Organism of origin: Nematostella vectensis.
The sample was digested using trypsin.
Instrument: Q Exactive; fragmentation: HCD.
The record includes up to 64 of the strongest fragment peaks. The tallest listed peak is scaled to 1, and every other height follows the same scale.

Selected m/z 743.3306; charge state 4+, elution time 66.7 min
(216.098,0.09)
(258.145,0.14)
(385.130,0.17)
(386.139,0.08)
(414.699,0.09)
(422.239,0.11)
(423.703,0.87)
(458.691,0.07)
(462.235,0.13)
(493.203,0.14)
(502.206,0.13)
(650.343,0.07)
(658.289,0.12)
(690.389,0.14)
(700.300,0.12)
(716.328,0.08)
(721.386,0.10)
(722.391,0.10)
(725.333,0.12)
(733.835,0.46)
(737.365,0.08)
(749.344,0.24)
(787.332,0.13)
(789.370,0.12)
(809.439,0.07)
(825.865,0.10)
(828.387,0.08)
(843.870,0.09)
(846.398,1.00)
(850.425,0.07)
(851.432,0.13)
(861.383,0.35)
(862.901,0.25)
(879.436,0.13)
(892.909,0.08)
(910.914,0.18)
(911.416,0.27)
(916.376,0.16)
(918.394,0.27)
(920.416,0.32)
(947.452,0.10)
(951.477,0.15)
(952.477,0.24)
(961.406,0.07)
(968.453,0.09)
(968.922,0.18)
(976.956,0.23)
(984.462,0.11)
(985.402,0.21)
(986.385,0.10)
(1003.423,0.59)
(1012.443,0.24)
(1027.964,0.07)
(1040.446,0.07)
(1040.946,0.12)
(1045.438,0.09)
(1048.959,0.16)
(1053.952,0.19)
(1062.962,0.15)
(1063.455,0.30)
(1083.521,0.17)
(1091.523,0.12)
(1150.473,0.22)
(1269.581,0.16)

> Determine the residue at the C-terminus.
Lysine (K).

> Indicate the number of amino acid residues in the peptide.
26 residues long.

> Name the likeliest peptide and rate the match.
NSNRADEESFVAERDDTSTPGTEWEK
Match probability: 99%
Lower-ranked matches: nothing close

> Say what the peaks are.
* 258.145 = y2-H2O
* 414.699 = y7-H2O 2+
* 423.703 = y7 2+
* 458.691 = b8 2+
* 462.235 = y3
* 493.203 = b9-H2O 2+
* 502.206 = b9 2+
* 658.289 = b6
* 749.344 = y6
* 787.332 = b7
* 825.865 = y14 2+
* 828.387 = y7-H2O
* 846.398 = y7
* 861.383 = y15 2+
* 910.914 = y16 2+
* 911.416 = y16 2+ iso1
* 916.376 = b8
* 918.394 = b16 2+
* 947.452 = y8
* 968.922 = b17 2+
* 984.462 = y17 2+
* 985.402 = b9-H2O
* 986.385 = b9-NH3
* 1012.443 = b18 2+
* 1027.964 = y18 2+
* 1053.952 = b19-H2O 2+
* 1062.962 = b19 2+
* 1063.455 = b19 2+ iso1
* 1150.473 = b10

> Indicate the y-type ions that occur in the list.
y3, y6, y7, y8, y14, y15, y16, y17 and y18.

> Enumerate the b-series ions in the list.
b6, b7, b8, b9, b10, b16, b17, b18 and b19.

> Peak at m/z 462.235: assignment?
That peak, m/z 462.235, is y3: the last 3 residues (WEK), charge 1+.

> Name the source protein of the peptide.
Clathrin light chain (NEMVEDRAFT_v1g175828, A7SZR4), residues 137 to 162.